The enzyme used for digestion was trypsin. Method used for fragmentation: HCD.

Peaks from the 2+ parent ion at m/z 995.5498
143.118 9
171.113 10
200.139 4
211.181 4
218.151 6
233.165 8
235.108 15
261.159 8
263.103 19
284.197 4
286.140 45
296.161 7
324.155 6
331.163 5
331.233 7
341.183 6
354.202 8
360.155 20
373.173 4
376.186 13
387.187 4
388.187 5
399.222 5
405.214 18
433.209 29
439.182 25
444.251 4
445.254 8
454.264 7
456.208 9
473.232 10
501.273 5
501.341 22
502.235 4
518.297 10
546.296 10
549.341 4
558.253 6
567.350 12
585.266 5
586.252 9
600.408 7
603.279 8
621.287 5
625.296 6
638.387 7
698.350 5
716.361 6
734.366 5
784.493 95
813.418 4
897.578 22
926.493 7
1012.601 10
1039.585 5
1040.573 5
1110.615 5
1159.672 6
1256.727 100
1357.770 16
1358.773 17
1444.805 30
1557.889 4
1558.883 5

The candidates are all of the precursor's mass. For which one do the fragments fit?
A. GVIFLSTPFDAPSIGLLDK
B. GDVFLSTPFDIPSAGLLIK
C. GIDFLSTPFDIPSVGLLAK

Option: C; peptide: GIDFLSTPFDIPSVGLLAK. Totals of matched b and y ions: 0 for A, 0 for B and 17 for C.

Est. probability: 99%
What each peak is: 143.12 -> a2; 171.11 -> b2; 200.14 -> y2-H2O; 218.15 -> y2; 233.17 -> FL-CO internal; 235.11 -> DF-CO internal; 261.16 -> FL internal; 263.10 -> DF internal; 284.20 -> GLL internal; 286.14 -> b3; 331.23 -> y3; 341.18 -> PSVG internal; 360.16 -> PFD internal; 376.19 -> IDF internal; 399.22 -> LSTP internal; 405.21 -> a4; 433.21 -> b4; 454.26 -> PSVGL internal; 501.34 -> y5; 518.30 -> a5; 546.30 -> b5; 567.35 -> PSVGLL internal; 600.41 -> y6; 716.36 -> b7-H2O; 734.37 -> b7; 784.49 -> y8; 813.42 -> b8-H2O; 897.58 -> y9; 1012.60 -> y10; 1159.67 -> y11; 1256.73 -> y12; 1357.77 -> y13; 1358.77 -> y13 isotope; 1444.81 -> y14; 1557.89 -> y15; 1558.88 -> y15 isotope